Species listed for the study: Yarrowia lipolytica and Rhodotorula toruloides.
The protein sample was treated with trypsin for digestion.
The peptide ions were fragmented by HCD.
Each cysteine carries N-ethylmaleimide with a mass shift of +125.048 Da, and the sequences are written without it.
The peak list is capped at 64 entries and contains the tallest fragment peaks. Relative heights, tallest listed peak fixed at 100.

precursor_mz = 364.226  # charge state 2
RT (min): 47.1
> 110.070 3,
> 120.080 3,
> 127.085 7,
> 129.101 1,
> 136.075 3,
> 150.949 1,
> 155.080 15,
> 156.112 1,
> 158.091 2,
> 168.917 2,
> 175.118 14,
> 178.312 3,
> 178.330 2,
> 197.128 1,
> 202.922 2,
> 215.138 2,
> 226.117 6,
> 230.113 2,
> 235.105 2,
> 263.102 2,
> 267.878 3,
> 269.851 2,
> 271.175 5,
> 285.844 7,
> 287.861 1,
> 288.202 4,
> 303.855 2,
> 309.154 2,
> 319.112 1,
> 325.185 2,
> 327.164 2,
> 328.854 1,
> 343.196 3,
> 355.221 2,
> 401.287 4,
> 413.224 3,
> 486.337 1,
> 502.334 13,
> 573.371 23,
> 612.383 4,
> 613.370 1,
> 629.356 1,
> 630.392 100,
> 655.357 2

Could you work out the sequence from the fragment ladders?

The precursor at m/z 364.226, charge 2+, has a neutral mass of 726.437 Da.

Reading from the C-terminal end, the y series starts at water plus a proton (19.018):
y1 175.118: +156.100 = R
y2 288.202: +113.084 = L/I
y3 401.287: +113.085 = L/I
y4 502.334: +101.047 = T
y5 573.371: +71.037 = A
y6 630.392: +57.021 = G
From: last y ion; to: whole peptide (MH+); difference: 97.05 = P

Reading from the N-terminal end, the b series starts at a proton (1.007):
b2 155.080: +154.073 = a gap, perhaps G + P
b3 226.117: +71.037 = A
b4 327.164: +101.047 = T
Last b ion to whole peptide (MH+, less water): 382.27 = a stretch that the mass alone does not identify

The match is the peptide PGATILR. Its calculated mass is 726.439 Da. The masses do not tell L from I, so that choice is not read from the ladders.

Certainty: 0.99
Identified fragments:
630.392: y6
573.371: y5
155.080: b2
175.118: y1
502.334: y4
127.085: a2
226.117: b3
271.175: y2-NH3
612.383: y6-H2O
288.202: y2
401.287: y3
343.196: GATI internal
230.113: GAT internal
355.221: precursor-H2O 2+
327.164: b4
309.154: b4-H2O
158.091: y1-NH3
215.138: TI internal
613.370: y6-NH3
197.128: TI-H2O internal